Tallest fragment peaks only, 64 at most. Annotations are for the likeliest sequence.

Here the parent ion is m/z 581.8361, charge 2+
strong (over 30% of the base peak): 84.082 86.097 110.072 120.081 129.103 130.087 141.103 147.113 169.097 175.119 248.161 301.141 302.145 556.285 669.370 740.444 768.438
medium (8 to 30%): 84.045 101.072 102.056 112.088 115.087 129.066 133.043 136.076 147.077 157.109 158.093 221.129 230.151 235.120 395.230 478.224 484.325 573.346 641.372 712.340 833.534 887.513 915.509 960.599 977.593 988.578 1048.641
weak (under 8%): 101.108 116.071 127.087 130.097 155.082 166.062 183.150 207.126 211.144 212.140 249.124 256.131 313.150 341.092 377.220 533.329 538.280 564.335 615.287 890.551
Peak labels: 147.113 (y(1) +K); 248.161 (y(2) +T); 395.230 (y(3) +F); 556.285 (b(5)); 669.370 (b(6) +I); 768.438 (b(7) +V); 915.509 (b(8) +F); 129.103 (y(1)-H2O); 130.087 (y(1)-NH3); 230.151 (y(2)-H2O); 377.220 (y(3)-H2O); 538.280 (b(5)-H2O); 641.372 (a(6)); 740.444 (a(7)); 887.513 (a(8)); 313.150 (int. PTN); 84.082 (imm(K-NH3)); 86.097 (imm(L/I)); 101.108 (imm(K)); 112.088 (imm(R-NH3)); 120.081 (imm(F))
Top hit: RPTNSIVFTK
Confidence: 0.99
PTMs: none
Monoisotopic mass: 1161.6506 Da
Precursor error: +6.0 ppm
Cleavages seen: 5 of 9
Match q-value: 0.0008
Organism: Homo sapiens

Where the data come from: Origin (species): Homo sapiens. Proteins were subjected to digestion with trypsin. Precursors were fragmented using HCD; instrument: Q Exactive.